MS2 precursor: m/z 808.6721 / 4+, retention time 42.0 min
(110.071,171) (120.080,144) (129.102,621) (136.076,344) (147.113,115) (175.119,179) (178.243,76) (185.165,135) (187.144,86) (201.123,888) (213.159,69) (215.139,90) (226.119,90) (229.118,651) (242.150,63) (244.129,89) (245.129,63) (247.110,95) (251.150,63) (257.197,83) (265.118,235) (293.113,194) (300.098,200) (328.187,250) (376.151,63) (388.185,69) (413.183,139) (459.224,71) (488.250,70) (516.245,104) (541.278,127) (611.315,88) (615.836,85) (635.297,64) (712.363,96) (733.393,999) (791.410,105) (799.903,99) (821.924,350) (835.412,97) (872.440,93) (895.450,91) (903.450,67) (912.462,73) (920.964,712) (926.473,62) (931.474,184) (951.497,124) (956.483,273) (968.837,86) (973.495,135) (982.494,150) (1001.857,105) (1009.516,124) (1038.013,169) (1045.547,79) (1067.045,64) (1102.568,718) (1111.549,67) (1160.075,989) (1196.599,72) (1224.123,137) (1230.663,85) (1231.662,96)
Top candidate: DIVLTDKKPFYAPYDIRVDAAQTATYTR
Match confidence: firm, 99%
Other contenders: nothing close
Molecular formula: C147H227N37O45; Order not fixed by the main ion series: D1-I2, L4-K7, Y14-D15, I16-R17, V18-D19, A20-Q22, A24-T27
Ions assigned:
y_1 175.119
y_5 611.315
y_6 712.363
y_9 982.494
y_11 1196.599
y_13^2 733.393
y_15^2 872.440
y_16^2 920.964
y_17^2 956.483
y_18^2 1038.013
y_19^2 1111.549
y_20^2 1160.075
y_21^2 1224.123
y_25^3 968.837
y_26^3 1001.857
b_2 229.118
b_3 328.187
a_2 201.123
IV-28 internal 185.165
LT-28 internal 187.144
IV internal 213.159
LT internal 215.139
DK internal 244.129
PF internal 245.129
TY-18 internal 247.110
KK internal 257.197
TY internal 265.118
PYD internal 376.151
imm F 120.080
imm Y 136.076

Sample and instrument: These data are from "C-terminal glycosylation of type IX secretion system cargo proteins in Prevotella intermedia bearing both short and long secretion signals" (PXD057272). Species of origin: Prevotella intermedia ATCC 25611 = DSM 20706. Experimental condition: strain: ATCC 25611; medium: brain-heart infusion and tryptic soy broth with hemin, vitamin K and cysteine; time: 24 h growth. Proteolysis: trypsin. Which instrument? Orbitrap Fusion Lumos.